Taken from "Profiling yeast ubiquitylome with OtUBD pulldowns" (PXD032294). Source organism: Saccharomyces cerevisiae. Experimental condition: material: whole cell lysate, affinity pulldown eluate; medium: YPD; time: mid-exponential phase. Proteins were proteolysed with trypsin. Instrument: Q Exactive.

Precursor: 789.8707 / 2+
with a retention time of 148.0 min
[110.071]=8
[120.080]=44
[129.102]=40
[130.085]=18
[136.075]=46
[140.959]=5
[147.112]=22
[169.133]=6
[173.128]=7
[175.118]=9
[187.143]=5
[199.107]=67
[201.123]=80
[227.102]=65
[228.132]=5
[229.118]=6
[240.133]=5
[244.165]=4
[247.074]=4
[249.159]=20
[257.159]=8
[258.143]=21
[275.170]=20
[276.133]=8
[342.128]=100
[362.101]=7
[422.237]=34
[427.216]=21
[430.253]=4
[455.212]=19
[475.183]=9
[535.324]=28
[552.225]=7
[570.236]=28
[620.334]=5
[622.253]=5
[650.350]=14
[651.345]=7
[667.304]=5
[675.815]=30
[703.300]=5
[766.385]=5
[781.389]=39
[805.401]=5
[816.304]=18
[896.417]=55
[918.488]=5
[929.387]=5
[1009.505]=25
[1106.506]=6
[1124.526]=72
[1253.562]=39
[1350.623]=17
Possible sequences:
1. DLPEDIDMDLFQK	almost certain, 99%
Modifications: none | Theoretical neutral mass: 1577.7283 Da | Precursor mass error: -0.9 ppm | Explained intensity: 84% | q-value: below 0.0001 | Neutral mass: 1577.727 Da
What each peak is:
immonium F	120.080
y1-H2O	129.102
y1-NH3	130.085
y1	147.112
int PE-CO	199.107
a2	201.123
int PE	227.102
b2	229.118
int DM	247.074
y2-H2O	257.159
y2-NH3	258.143
y2	275.170
int FQ	276.133
int PED	342.128
int DMD	362.101
y3	422.237
a4	427.216
b4	455.212
int DIDM	475.183
y4	535.324
b5-H2O	552.225
b5	570.236
y5	650.350
y11-NH3^2	667.304
y11^2	675.815
y6	781.389
y7	896.417
b8	929.387
y8	1009.505
y9-H2O	1106.506
y9	1124.526
y10	1253.562
y11	1350.623